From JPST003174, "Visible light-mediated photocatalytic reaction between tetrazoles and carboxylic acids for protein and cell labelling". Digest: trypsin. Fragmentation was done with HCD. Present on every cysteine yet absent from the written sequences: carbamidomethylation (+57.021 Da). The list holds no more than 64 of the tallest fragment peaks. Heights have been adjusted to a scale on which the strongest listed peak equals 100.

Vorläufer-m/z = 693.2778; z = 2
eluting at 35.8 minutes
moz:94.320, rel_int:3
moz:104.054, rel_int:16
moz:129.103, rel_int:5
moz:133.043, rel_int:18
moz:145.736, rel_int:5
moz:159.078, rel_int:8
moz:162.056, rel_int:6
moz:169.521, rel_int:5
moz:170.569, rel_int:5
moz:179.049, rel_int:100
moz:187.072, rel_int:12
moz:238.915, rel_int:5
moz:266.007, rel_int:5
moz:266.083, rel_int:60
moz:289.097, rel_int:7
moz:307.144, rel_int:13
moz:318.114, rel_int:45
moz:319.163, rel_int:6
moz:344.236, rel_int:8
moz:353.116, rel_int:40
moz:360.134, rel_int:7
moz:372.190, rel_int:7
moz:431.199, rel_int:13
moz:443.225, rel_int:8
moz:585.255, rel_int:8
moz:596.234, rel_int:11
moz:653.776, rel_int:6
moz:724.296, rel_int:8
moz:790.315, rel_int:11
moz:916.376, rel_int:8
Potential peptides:
- DAMICAGASGVSSC - near certain
Modifications: only the fixed ones; Elemental formula: C52H88N16O22S3; Theoretical neutral mass: 1384.5421 Da; Matched intensity: 79%; Bonds covered: 8 of 13; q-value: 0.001; Neutral mass: 1384.541 Da; Cleavage: one end was not made by the enzyme
What each peak is:
moz:94.320, rel_int:3, annotation:?
moz:104.054, rel_int:16, annotation:imm(M)
moz:129.103, rel_int:5, annotation:?
moz:133.043, rel_int:18, annotation:imm(C(cam))
moz:145.736, rel_int:5, annotation:?
moz:159.078, rel_int:8, annotation:a2+
moz:162.056, rel_int:6, annotation:?
moz:169.521, rel_int:5, annotation:?
moz:170.569, rel_int:5, annotation:?
moz:179.049, rel_int:100, annotation:y1+
moz:187.072, rel_int:12, annotation:b2+
moz:238.915, rel_int:5, annotation:?
moz:266.007, rel_int:5, annotation:?
moz:266.083, rel_int:60, annotation:y2+
moz:289.097, rel_int:7, annotation:internal CAG
moz:307.144, rel_int:13, annotation:?
moz:318.114, rel_int:45, annotation:b3+
moz:319.163, rel_int:6, annotation:?
moz:344.236, rel_int:8, annotation:?
moz:353.116, rel_int:40, annotation:y3+
moz:360.134, rel_int:7, annotation:internal CAGA
moz:372.190, rel_int:7, annotation:?
moz:431.199, rel_int:13, annotation:b4+
moz:443.225, rel_int:8, annotation:?
moz:585.255, rel_int:8, annotation:?
moz:596.234, rel_int:11, annotation:y6+
moz:653.776, rel_int:6, annotation:?
moz:724.296, rel_int:8, annotation:y8+
moz:790.315, rel_int:11, annotation:b8+
moz:916.376, rel_int:8, annotation:b10-H2O+